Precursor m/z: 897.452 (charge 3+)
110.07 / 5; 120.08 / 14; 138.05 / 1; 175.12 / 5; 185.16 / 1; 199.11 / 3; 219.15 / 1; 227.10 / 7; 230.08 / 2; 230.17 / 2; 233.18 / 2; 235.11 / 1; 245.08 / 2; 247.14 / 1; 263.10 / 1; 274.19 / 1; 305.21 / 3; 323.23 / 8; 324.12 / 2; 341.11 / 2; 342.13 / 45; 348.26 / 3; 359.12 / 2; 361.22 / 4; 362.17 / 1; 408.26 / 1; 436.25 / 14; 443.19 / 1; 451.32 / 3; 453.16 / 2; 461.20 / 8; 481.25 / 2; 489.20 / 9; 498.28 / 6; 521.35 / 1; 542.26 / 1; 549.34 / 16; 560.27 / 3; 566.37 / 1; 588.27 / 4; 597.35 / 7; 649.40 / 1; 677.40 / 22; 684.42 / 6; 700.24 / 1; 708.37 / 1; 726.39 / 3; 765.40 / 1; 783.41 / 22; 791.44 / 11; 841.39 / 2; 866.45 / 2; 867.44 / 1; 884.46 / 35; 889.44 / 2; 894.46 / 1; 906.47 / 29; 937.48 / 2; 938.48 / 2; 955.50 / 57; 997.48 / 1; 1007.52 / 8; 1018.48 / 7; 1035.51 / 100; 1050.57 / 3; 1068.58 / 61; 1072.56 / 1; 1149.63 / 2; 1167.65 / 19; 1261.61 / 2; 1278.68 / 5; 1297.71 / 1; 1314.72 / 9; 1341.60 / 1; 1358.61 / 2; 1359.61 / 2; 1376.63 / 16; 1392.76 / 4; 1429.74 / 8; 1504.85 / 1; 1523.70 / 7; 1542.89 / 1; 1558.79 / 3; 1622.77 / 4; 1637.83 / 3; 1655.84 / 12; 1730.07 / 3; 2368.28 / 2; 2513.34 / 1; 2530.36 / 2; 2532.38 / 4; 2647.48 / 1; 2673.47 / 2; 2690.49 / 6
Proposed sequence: [TMTpro]-MLQNDEPEDFVIATGEVHSVR
Confidence: 0.99
Next best: nothing close
Molecular formula: C110[13C]7H185N29[15N]2O39S; Matched intensity: 88%; Cleavages seen: 20 of 20; Precursor neutral mass: 2689.334 Da; Termini: one end was not made by the enzyme; Residues the ladder does not order: none
Annotation:
mz,ion
175.12,y(1)
274.19,y(2)
361.22,y(3)
498.28,y(4)
597.35,y(5)
726.39,y(6)
783.41,y(7)
884.46,y(8)
955.50,y(9)
1068.58,y(10)
1167.65,y(11)
1314.72,y(12)
1429.74,y(13)
1558.79,y(14)
1655.84,y(15)
436.25,b(1)
549.34,b(2)
677.40,b(3)
791.44,b(4)
906.47,b(5)
1035.51,b(6)
1261.61,b(8)
1376.63,b(9)
1523.70,b(10)
1622.77,b(11)
481.25,y(4)-NH3
765.40,y(7)-H2O
866.45,y(8)-H2O
867.44,y(8)-NH3
937.48,y(9)-H2O
938.48,y(9)-NH3
1050.57,y(10)-H2O
1149.63,y(11)-H2O
1637.83,y(15)-H2O
889.44,b(5)-NH3
1018.48,b(6)-NH3
1358.61,b(9)-H2O
1359.61,b(9)-NH3
408.26,a(1)
521.35,a(2)
649.40,a(3)
1007.52,a(6)
199.11,int EP-CO
219.15,int FV-CO
227.10,int EP
230.08,int ND
235.11,int DF-CO
245.08,int DE
247.14,int FV
263.10,int DF
324.12,int DEP-H2O
341.11,int NDE-H2O
342.13,int DEP
359.12,int NDE
362.17,int DFV
489.20,int PEDF
588.27,int PEDFV
110.07,immonium H
120.08,immonium F
305.21,whole tag

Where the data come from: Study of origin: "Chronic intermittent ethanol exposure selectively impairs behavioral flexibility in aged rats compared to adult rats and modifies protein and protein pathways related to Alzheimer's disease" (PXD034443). Source species: Rattus norvegicus. Recorded for this sample: material: hippocampus; time: aged (70 weeks old at start); tmt mix: ethanol gavage and water gavage rats; fraction: 14. Digestion: trypsin. Measured on Q Exactive HF.